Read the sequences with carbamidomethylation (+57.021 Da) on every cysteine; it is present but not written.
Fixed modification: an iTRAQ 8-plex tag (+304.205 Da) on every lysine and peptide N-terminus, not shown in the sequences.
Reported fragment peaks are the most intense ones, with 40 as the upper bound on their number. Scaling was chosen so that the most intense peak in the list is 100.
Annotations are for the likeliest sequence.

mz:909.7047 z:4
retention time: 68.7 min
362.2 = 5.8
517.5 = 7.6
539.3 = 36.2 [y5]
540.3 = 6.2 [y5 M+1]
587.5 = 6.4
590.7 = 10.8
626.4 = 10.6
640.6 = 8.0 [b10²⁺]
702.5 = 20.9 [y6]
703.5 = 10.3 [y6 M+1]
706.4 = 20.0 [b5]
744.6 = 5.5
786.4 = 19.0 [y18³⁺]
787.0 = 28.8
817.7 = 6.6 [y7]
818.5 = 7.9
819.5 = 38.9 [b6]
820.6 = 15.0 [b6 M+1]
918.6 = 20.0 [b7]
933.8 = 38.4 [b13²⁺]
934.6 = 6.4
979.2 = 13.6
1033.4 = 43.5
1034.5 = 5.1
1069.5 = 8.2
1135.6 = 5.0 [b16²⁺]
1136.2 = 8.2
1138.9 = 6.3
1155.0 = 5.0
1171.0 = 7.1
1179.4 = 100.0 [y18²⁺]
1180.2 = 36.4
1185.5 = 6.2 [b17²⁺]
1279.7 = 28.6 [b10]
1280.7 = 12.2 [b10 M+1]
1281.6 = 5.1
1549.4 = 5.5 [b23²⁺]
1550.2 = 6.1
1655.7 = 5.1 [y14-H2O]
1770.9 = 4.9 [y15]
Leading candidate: SGDAAIVDM[Oxidation]VPGKPM[Oxidation]CVESFSDYPPLGR
Assignment confidence: 90%
PTMs: oxidation on M9 and oxidation on M15; Molecular formula: C144[13C]14H251N39[15N]2O50S3; Mass error: -0.9 ppm; Intensity explained: 63%; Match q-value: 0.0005; Observed mass: 3634.790 Da; Order not fixed by the main ion series: S1-A5, D8-V10, P11-K13, P14-C16, E18-S21, P24-R28

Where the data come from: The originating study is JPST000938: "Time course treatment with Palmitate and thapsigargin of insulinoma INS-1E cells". Sampled organism(s): Rattus rattus. Conditions of this sample: material: INS-1E insulinoma cells; strain: INS-1E. Digest: trypsin. Acquisition details: instrument LTQ Orbitrap Velos, fragmentation CID. Fragment m/z values are accurate only to about 0.5.